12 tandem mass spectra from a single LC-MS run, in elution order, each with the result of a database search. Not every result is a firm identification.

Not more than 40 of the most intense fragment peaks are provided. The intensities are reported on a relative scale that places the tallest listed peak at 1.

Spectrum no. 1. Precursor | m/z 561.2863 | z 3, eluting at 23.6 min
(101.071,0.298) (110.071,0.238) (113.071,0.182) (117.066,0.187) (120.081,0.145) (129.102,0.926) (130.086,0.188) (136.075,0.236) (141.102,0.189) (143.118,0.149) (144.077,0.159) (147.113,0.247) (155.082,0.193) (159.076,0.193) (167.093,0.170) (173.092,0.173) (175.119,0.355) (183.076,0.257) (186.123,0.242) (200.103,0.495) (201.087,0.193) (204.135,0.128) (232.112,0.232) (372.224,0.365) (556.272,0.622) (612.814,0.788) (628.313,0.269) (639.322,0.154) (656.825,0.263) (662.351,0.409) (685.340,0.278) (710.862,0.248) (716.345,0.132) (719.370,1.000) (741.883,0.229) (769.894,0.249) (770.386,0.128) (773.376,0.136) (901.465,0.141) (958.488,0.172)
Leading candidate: AQLGGPEAGKSE[Carbamidomethyl]QPGAK
Confidence in the match: possible, 60%
Close rivals: AQLGGPEAGK[Carbamidomethyl]SEQPGAK, unlikely, 5%
Interpreted peaks, assuming the first: 101.071 (imm(Q)) | 129.102 (y(1)-H2O+) | 130.086 (y(1)-NH3+) | 147.113 (y(1)+) | 183.076 (b(2)-NH3+) | 200.103 (b(2)+) | 372.224 (y(4)+) | 628.313 (y(12)++) | 656.825 (y(13)++) | 685.340 (y(14)++) | 741.883 (y(15)++) | 773.376 (y(7)+) | 901.465 (y(8)+) | 958.488 (y(9)+)

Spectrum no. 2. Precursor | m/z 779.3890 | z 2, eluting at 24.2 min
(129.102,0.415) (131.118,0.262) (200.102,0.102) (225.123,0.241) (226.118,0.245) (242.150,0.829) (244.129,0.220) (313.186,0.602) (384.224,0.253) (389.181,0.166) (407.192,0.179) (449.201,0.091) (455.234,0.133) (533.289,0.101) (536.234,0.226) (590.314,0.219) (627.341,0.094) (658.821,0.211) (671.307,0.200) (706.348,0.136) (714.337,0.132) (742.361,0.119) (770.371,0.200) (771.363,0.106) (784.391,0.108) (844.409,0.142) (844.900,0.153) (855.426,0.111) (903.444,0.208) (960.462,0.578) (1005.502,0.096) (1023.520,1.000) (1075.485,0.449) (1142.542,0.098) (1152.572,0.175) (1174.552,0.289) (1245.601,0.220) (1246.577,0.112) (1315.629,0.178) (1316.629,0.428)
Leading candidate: LQAAVDGPTDKKE[Carbamidomethyl]E
Confidence in the match: unlikely, 35%
Close rivals: LQAAVDGPTDKK[Carbamidomethyl]EE, unlikely, 10%; LQAAVDGPTDK[Carbamidomethyl]KEE, unlikely, 10%; LQAAVDGPTD[Carbamidomethyl]KKEE, unlikely, 10%
Interpreted peaks, assuming the first: 200.102 (int QA) | 225.123 (b(2)-NH3+) | 242.150 (b(2)+) | 244.129 (int DK) | 313.186 (b(3)+) | 384.224 (b(4)+) | 590.314 (y(4)+) | 658.821 (y(12)++) | 714.337 (y(13)-NH3++) | 903.444 (y(7)+) | 960.462 (y(8)+) | 1075.485 (y(9)+) | 1174.552 (y(10)+) | 1245.601 (y(11)+) | 1316.629 (y(12)+)

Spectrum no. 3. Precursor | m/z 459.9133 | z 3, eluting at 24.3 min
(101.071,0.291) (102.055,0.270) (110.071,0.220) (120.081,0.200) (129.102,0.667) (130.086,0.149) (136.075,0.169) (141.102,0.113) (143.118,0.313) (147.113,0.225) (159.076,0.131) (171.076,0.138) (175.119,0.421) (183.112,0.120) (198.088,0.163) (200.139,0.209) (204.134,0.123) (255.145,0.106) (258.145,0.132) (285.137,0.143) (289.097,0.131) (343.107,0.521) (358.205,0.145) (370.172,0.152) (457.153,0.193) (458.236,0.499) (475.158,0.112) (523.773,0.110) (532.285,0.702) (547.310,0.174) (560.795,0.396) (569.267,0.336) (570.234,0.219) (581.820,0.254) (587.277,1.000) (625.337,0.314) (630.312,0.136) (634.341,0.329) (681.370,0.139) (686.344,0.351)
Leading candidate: [Carbamidomethyl]-ASVPREPGGPTPR
Confidence in the match: unlikely, 35%
Interpreted peaks: 101.071 (a(1)+) | 102.055 (imm(E)) | 175.119 (y(1)+) | 198.088 (b(2)-H2O+) | 255.145 (y(2)-NH3+) | 523.773 (y(10)-NH3++) | 532.285 (y(10)++) | 581.820 (y(11)++) | 625.337 (y(12)++) | 681.370 (y(7)+)

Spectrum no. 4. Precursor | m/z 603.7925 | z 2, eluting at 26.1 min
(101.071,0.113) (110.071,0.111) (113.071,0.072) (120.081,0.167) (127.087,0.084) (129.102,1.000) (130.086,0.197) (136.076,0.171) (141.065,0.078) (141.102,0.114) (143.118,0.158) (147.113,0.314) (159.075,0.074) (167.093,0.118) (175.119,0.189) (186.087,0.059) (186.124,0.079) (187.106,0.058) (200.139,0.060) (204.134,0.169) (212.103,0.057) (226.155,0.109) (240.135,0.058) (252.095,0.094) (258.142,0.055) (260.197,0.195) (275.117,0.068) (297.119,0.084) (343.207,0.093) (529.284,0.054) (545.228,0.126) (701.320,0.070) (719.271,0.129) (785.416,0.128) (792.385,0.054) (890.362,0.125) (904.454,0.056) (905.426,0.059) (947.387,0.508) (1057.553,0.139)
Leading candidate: [Carbamidomethyl]-TKQEC[Carbamidomethyl]QDLK
Confidence in the match: unlikely, 35%
Close rivals: TGFHEM[Oxidation]VEIK, unlikely, 20%
Interpreted peaks, assuming the first: 101.071 (imm(Q)) | 129.102 (y(1)-H2O+) | 130.086 (y(1)-NH3+) | 147.113 (y(1)+) | 159.075 (b(1)+) | 260.197 (y(2)+) | 947.387 (b(7)+)

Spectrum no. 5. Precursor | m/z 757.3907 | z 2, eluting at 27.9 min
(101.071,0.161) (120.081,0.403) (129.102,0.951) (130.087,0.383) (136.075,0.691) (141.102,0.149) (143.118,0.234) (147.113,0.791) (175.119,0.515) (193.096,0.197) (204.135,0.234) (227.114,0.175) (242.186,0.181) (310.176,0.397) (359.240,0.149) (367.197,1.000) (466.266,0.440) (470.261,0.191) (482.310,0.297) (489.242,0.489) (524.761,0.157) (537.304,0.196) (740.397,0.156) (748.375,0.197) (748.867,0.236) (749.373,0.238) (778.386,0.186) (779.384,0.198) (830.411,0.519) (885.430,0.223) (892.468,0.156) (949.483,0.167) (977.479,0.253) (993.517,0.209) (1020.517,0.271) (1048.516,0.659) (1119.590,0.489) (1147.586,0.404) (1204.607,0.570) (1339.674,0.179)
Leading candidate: not identified

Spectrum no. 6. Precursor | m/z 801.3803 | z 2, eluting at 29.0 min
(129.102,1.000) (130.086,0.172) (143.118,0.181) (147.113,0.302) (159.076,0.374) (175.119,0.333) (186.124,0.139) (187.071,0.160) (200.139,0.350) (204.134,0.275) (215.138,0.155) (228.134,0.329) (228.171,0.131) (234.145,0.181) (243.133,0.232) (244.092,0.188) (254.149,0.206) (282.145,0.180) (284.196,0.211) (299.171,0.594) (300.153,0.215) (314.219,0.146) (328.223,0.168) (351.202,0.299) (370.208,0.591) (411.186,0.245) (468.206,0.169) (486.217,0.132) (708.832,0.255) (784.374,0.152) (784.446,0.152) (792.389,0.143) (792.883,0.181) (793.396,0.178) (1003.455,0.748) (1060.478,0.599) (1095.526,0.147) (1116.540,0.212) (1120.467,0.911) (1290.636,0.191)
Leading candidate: unassigned

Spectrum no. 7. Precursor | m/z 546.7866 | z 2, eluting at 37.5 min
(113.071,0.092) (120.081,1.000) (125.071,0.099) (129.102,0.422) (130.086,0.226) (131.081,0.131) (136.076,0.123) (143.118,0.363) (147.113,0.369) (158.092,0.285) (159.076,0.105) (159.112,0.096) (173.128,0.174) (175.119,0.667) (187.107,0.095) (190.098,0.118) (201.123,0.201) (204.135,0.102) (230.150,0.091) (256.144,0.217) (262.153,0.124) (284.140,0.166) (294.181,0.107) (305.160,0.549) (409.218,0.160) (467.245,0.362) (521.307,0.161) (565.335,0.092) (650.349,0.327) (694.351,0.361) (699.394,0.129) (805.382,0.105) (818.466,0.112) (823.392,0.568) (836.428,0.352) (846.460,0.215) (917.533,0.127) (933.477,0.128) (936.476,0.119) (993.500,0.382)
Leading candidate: VGIED[Carbamidomethyl]IFSR
Confidence in the match: likely, 75%
Interpreted peaks: 120.081 (imm(F)) | 129.102 (a(2)+) | 158.092 (y(1)-NH3+) | 175.119 (y(1)+) | 262.153 (y(2)+) | 409.218 (y(3)+) | 694.351 (y(5)+) | 805.382 (y(6)-H2O+) | 823.392 (y(6)+) | 936.476 (y(7)+) | 993.500 (y(8)+)

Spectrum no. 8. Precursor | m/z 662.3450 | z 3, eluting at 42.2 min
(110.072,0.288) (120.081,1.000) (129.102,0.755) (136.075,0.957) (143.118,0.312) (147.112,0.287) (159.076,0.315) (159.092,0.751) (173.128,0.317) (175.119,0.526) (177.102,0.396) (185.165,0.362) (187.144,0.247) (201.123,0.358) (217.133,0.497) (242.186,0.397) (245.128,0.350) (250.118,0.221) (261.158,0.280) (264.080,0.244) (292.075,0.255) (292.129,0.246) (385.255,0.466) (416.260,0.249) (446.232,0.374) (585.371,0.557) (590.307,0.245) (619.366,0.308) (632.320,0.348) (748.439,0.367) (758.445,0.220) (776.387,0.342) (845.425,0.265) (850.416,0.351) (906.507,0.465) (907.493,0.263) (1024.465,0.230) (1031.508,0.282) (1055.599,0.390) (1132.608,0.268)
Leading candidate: LSYQNDLPFGTYTVPIR via the M+1 peak
Confidence in the match: probable, 90%
Intensity explained: 34%
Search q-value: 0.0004
Protein match: Desmocollin 2 (DSC2, F6UVP2)
Interpreted peaks: 120.081 (imm(F)) | 136.075 (imm(Y)) | 173.128 (a(2)+) | 175.119 (y(1)+) | 201.123 (b(2)+) | 385.255 (y(3)+) | 585.371 (y(5)+) | 748.439 (y(6)+) | 906.507 (y(8)+) | 1132.608 (y(10)-H2O+)

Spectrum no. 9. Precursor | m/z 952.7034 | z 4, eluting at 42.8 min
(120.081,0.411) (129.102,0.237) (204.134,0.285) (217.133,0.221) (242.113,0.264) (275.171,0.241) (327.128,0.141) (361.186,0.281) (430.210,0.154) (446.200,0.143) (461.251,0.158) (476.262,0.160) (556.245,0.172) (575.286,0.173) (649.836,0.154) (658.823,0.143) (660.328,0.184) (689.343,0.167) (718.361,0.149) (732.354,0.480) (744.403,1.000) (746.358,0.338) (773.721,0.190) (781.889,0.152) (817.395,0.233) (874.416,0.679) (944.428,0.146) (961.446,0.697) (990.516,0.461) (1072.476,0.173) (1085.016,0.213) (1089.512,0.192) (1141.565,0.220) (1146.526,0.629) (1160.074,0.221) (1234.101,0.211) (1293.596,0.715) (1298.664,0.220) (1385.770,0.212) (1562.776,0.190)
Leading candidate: unidentified

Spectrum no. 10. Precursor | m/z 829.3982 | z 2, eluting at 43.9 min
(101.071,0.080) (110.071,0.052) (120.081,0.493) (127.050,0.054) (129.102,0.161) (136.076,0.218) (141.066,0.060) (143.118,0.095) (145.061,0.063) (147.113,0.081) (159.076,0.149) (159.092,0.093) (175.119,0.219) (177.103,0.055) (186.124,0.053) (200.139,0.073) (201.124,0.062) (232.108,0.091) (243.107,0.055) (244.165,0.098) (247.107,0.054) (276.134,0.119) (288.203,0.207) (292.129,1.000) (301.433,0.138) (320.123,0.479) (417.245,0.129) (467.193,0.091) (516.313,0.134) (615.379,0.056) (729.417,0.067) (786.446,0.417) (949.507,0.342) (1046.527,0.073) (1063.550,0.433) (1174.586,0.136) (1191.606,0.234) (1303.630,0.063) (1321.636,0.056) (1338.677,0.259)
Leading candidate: [Carbamidomethyl]-DFFQNYGNVVELR
Confidence in the match: possible, 50%
Close rivals: D[Carbamidomethyl]FFQNYGNVVELR, unlikely, 20%
Interpreted peaks, assuming the first: 101.071 (imm(Q)) | 120.081 (imm(F)) | 136.076 (imm(Y)) | 145.061 (a(1)+) | 175.119 (y(1)+) | 243.107 (int QN) | 276.134 (int FQ) | 288.203 (y(2)+) | 292.129 (a(2)+) | 320.123 (b(2)+) | 417.245 (y(3)+) | 467.193 (b(3)+) | 516.313 (y(4)+) | 615.379 (y(5)+) | 729.417 (y(6)+) | 786.446 (y(7)+) | 949.507 (y(8)+) | 1046.527 (y(9)-NH3+) | 1063.550 (y(9)+) | 1174.586 (y(10)-NH3+) | 1191.606 (y(10)+) | 1338.677 (y(11)+)

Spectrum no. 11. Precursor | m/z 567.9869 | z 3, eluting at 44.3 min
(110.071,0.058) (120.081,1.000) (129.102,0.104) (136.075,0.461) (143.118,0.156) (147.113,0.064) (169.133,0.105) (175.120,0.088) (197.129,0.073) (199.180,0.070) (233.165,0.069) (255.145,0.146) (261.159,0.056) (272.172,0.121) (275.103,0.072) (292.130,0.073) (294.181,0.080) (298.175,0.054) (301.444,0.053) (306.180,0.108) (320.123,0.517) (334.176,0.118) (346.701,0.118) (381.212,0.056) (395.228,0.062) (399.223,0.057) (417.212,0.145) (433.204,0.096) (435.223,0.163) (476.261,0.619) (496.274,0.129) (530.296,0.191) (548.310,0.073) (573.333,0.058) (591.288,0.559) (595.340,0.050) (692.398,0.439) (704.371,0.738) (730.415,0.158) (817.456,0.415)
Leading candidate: [Carbamidomethyl]-LYTLVTYVPVTTFK
Confidence in the match: likely, 75%
Interpreted peaks: 120.081 (imm(F)) | 129.102 (y(1)-H2O+) | 136.075 (imm(Y)) | 143.118 (a(1)+) | 147.113 (y(1)+) | 169.133 (int VP-CO) | 197.129 (int VP) | 294.181 (y(2)+) | 298.175 (y(5)++) | 306.180 (a(2)+) | 334.176 (b(2)+) | 346.701 (y(6)++) | 395.228 (y(3)+) | 399.223 (int PVTT) | 417.212 (b(3)-H2O+) | 435.223 (b(3)+) | 496.274 (y(4)+) | 530.296 (b(4)-H2O+) | 548.310 (b(4)+) | 595.340 (y(5)+) | 692.398 (y(6)+) | 730.415 (b(6)-H2O+)

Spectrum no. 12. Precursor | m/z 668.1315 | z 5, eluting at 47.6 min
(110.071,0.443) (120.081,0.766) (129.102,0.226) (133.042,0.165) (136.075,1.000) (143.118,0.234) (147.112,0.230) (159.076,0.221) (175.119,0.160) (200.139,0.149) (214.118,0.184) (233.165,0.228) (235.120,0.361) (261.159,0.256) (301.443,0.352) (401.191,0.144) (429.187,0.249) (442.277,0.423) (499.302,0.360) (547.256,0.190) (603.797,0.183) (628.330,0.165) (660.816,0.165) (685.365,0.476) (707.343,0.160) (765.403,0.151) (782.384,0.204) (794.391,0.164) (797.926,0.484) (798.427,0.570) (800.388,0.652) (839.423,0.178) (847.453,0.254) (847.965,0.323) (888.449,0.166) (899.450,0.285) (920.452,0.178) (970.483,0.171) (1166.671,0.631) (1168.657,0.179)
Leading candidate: HPAEN[Deamidated]GKPNFLNC[Carbamidomethyl]YVSGFHPPEIEIDLLK
Confidence in the match: likely, 70%
Close rivals: HPAENGKPN[Deamidated]FLNC[Carbamidomethyl]YVSGFHPPEIEIDLLK, unlikely, 10%
Interpreted peaks, assuming the first: 110.071 (imm(H)) | 120.081 (imm(F)) | 129.102 (y(1)-H2O+) | 133.042 (imm(C(cam))) | 136.075 (imm(Y)) | 147.112 (y(1)+) | 235.120 (b(2)+) | 429.187 (int SGFH) | 547.256 (b(10)++) | 603.797 (b(11)++) | 660.816 (b(12)++) | 797.926 (y(14)++) | 798.427 (y(14)++ iso1) | 847.453 (y(15)++) | 1166.671 (y(10)+)

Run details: Source organism: Equus caballus. The study examines how the proteome and transcriptome of the equine embryo change during maternal recognition of pregnancy. Embryos were collected by uterine flushing from mares on days 10 to 13 after ovulation, and proteins were compared mainly between small (≤5 mm) and large (≥7 mm) embryos. The sample: material: embryo (conceptus). Cleaved with trypsin. Measured on Q Exactive HF (HCD).